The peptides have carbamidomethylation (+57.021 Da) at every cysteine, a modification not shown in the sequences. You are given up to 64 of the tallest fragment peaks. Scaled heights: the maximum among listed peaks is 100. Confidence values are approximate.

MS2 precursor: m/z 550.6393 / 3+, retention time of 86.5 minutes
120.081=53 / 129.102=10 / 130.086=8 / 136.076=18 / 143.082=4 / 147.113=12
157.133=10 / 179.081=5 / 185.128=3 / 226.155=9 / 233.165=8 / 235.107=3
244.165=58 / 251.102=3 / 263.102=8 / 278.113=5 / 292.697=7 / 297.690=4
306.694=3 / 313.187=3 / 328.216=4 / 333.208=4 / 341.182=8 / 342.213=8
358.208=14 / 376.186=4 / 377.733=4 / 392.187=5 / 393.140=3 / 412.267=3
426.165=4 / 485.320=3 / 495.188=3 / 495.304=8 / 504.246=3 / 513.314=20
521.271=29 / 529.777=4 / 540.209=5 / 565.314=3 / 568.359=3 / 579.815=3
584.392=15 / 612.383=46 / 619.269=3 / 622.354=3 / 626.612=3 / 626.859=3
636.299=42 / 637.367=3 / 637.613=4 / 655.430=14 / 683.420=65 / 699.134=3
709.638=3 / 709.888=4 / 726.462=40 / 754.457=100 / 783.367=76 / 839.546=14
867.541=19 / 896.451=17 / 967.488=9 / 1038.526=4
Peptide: LRAATVAALFDYNPK
Chance of being right: 99%
Alternatives: -
Precursor error: +1.4 ppm
Explained intensity: 92%
From protein: Eukaryotic translation initiation factor 3 subunit C (LOC113503061, A0A7E5WK01)
Observed mass: 1648.896 Da
Annotated peaks:
120.08 F immonium
129.10 y1-H2O
130.09 y1-NH3
136.08 Y immonium
143.08 int(AA)
147.11 y1
157.13 int(AL-CO)
185.13 int(AL)
226.16 y2-H2O
235.11 int(FD-CO)
244.17 y2
263.10 int(FD)
278.11 int(YN)
297.69 b6-H2O++
306.69 b6++
333.21 b7-H2O++
341.18 y3-NH3
342.21 b7++
358.21 y3
376.19 int(LFD)
377.73 b8++
392.19 y6++
393.14 int(DYN)
412.27 b4
426.17 int(FDY)
485.32 a5
495.30 b5-H2O
504.25 y4-NH3
513.31 b5
521.27 y4
540.21 int(FDYN)
584.39 a6
612.38 b6
619.27 y5-NH3
636.30 y5
655.43 a7
683.42 b7
726.46 a8
754.46 b8
783.37 y6
839.55 a9
867.54 b9
896.45 y7
967.49 y8
1038.53 y9

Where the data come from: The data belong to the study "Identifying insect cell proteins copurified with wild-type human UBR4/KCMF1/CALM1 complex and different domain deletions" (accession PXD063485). The sample is from Trichoplusia ni. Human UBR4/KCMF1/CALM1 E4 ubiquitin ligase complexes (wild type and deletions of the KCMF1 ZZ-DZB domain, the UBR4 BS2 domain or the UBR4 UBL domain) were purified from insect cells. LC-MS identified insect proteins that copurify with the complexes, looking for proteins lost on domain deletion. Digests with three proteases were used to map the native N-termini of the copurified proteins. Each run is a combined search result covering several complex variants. Proteolytic enzyme: trypsin. Fragmentation was carried out by HCD, with Orbitrap Exploris 480 as the instrument.